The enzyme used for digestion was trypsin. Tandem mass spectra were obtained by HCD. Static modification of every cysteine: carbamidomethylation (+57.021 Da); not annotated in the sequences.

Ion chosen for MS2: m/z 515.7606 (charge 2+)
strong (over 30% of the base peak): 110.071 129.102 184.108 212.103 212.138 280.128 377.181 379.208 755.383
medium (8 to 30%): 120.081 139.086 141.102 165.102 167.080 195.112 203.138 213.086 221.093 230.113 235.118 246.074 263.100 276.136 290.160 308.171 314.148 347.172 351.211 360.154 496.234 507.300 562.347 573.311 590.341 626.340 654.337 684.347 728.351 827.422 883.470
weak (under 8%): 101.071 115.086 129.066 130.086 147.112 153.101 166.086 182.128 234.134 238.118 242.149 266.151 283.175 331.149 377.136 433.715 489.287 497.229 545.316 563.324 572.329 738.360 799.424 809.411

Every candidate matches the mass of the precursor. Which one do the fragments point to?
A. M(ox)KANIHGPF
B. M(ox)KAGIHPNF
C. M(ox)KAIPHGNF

Answer: B

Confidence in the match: 99%
Fragment matches: {"y3+": 377.181, "imm. H": 110.071, "AGIH internal": 379.208, "y7+": 755.383, "b2-CH4SO+": 212.138, "y2+": 280.128, "b6-CH4SO+": 590.341, "b6+": 654.337, "GIH internal": 308.171, "y2-NH3+": 263.100, "y6+": 684.347, "a6+": 626.340, "y3-NH3+": 360.154, "imm. F": 120.081, "b2+": 276.136, "b3+": 347.172, "y8+": 883.470, "y1+": 166.086, "AGI internal": 242.149, "b3-CH4SO+": 283.175, "y7-NH3+": 738.360}